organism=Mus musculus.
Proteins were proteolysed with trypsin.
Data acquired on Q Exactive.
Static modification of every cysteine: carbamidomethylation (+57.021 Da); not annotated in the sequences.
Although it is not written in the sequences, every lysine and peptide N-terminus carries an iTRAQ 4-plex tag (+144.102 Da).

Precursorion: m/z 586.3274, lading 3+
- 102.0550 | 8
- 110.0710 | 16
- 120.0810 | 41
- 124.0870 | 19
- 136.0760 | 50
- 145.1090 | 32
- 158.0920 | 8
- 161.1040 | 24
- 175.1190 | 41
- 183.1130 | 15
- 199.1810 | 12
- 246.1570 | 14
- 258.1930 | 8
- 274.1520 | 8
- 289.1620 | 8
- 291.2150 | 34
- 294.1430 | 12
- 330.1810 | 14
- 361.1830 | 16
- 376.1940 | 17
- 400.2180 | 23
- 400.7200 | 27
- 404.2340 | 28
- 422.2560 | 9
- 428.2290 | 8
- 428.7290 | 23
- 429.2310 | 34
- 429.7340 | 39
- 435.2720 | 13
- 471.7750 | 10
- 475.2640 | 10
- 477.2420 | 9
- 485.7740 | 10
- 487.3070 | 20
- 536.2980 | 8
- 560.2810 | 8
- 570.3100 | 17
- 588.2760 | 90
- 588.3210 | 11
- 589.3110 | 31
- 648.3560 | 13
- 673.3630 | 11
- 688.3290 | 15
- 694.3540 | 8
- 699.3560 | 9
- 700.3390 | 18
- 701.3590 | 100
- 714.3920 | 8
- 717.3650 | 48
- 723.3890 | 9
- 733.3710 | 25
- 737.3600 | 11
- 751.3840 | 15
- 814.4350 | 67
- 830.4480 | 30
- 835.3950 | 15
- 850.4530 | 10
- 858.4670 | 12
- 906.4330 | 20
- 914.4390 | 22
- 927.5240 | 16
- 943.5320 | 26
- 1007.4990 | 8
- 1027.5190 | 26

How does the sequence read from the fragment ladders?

A precursor at m/z 586.3274 with charge 3+ means a neutral mass of 1755.960 Da.

y ions, from the C-terminus, starting at water plus a proton (19.018):
y1 175.1190: +156.1012 = R
y2 289.1620: +114.0430 = N
y3 376.1940: +87.0320 = S
y4 475.2640: +99.0700 = V
y5 589.3110: +114.0470 = N
y6 717.3650: +128.0540 = Q
y7 830.4480: +113.0830 = L/I
y8 943.5320: +113.0840 = L/I
Subtracting the last y ion from MH+: 813.44 = a gap (residues unknown)

b series | from N-terminus | start H+ (1.007):
b1 274.1520: +273.1447 = E with the terminal +144.10
b? 588.2760: +314.1240 = possibly Q + W (order not shown)
b? 701.3590: +113.0830 = L/I
b? 814.4350: +113.0760 = L/I
b? 927.5240: +113.0890 = L/I

Reading, N- to C-terminus: E(314.1240 Da)LLLLQNVSNR (unresolved stretches are given as masses). L is written for L/I.

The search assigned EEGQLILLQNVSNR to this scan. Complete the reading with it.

314.1240 = EGQ (calculated 314.123)
Calculated mass 1755.960 Da; observed 1755.960 Da.

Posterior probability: 99%
Peaks accounted for:
- immonium E, 102.0550
- cleaved tag, 145.1090
- y1-17, 158.0920
- y1, 175.1190
- a1, 246.1570
- b1, 274.1520
- y2, 289.1620
- y3, 376.1940
- y4, 475.2640
- a4, 560.2810
- b4, 588.2760
- y5, 589.3110
- a5, 673.3630
- y6-18, 699.3560
- y6-17, 700.3390
- b5, 701.3590
- y6, 717.3650
- b6, 814.4350
- y7, 830.4480
- b7, 927.5240
- y8, 943.5320